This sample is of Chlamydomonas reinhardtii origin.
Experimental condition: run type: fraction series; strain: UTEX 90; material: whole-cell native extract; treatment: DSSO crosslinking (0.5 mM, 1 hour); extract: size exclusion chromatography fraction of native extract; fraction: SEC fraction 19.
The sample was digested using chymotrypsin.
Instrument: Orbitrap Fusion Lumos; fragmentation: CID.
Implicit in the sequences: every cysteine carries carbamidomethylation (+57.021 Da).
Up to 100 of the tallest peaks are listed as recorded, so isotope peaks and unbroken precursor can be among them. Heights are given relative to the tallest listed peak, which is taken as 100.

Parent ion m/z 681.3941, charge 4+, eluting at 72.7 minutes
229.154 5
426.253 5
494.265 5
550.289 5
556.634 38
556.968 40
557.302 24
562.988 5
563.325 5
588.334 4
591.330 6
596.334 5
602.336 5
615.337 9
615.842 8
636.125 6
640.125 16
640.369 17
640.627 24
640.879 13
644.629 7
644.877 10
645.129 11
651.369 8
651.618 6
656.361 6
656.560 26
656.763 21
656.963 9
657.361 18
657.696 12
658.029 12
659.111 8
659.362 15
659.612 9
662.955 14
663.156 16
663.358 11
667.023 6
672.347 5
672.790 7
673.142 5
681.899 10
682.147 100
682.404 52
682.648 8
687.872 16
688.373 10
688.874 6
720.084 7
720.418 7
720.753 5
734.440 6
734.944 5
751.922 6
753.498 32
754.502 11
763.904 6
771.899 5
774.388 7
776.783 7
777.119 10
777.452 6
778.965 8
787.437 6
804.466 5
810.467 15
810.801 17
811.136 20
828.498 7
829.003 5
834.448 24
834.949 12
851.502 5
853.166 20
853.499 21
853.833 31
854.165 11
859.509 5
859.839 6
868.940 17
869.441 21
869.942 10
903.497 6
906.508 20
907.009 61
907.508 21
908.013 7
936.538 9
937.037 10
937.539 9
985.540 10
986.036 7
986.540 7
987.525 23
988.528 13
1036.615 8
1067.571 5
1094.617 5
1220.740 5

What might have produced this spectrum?
1. TAVRLVLPGELAKHAVSEGTKAVTKF, 99%

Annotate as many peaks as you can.
851.502 y(8)+ | 426.253 y(8)++ | 1067.571 y(10)+ | 687.872 y(13)++ | 751.922 y(14)++ | 787.437 y(15)++ | 562.988 y(16)+++ | 985.540 y(19)++ | 657.361 y(19)+++ | 753.498 b(7)+ | 1036.615 b(10)+ | 1220.740 b(12)+ | 778.965 b(15)++ | 828.498 b(16)++ | 936.538 b(18)++ | 720.084 b(21)+++ | 776.783 b(23)+++ | 810.467 b(24)+++ | 853.166 b(25)+++ | 734.440 b(14)-H2O++ | 563.325 y(16)+++ isotope | 657.696 y(19)+++ isotope | 658.029 y(19)+++ 2nd isotope | 688.373 y(13)++ isotope | 688.874 y(13)++ 2nd isotope | 720.418 b(21)+++ isotope | 720.753 b(21)+++ 2nd isotope | 734.944 b(14)-H2O++ isotope | 754.502 b(7)+ isotope | 777.119 b(23)+++ isotope | 777.452 b(23)+++ 2nd isotope | 810.801 b(24)+++ isotope | 811.136 b(24)+++ 2nd isotope | 829.003 b(16)++ isotope | 853.499 b(25)+++ isotope | 853.833 b(25)+++ 2nd isotope | 854.165 b(25)+++ 3rd isotope | 937.037 b(18)++ isotope | 937.539 b(18)++ 2nd isotope | 986.036 y(19)++ isotope | 986.540 y(19)++ 2nd isotope

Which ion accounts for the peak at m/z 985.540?
That peak, m/z 985.540, is y(19)++: the last 19 residues (PGELAKHAVSEGTKAVTKF), charge 2+.

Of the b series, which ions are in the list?
b7, b10, b12, b15, b16, b18, b21, b23, b24 and b25.

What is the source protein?
Histone H2B.3 (P54346), residues 125 to 150; the same sequence is also encoded elsewhere (other genes: 19).

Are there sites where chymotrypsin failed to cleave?
2: after L5 and L11.